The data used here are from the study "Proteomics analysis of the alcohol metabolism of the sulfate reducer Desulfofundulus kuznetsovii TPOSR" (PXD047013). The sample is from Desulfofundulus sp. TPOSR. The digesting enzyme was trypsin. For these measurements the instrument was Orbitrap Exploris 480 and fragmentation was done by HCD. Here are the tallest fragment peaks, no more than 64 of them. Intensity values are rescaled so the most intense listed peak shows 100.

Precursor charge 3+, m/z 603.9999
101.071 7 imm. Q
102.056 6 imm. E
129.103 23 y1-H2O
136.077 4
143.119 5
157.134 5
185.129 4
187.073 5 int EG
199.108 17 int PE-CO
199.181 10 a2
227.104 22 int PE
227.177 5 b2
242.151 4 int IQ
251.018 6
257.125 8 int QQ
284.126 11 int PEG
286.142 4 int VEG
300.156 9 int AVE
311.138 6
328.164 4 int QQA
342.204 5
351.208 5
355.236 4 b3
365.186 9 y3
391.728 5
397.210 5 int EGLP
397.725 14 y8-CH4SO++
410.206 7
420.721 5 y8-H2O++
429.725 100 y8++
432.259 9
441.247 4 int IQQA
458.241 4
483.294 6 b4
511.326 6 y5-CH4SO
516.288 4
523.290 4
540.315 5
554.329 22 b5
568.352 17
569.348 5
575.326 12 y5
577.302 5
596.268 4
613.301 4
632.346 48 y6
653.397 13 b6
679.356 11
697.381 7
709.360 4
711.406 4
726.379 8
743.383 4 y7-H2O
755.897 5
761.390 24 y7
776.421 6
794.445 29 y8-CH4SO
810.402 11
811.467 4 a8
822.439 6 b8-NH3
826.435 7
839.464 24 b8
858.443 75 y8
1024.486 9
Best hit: IIQQAVEGLPEGPIM[Oxidation]AK
Reliability: secure
PTMs: oxidation on M15; Calculated monoisotopic mass: 1808.9706 Da; Matched intensity: 75%; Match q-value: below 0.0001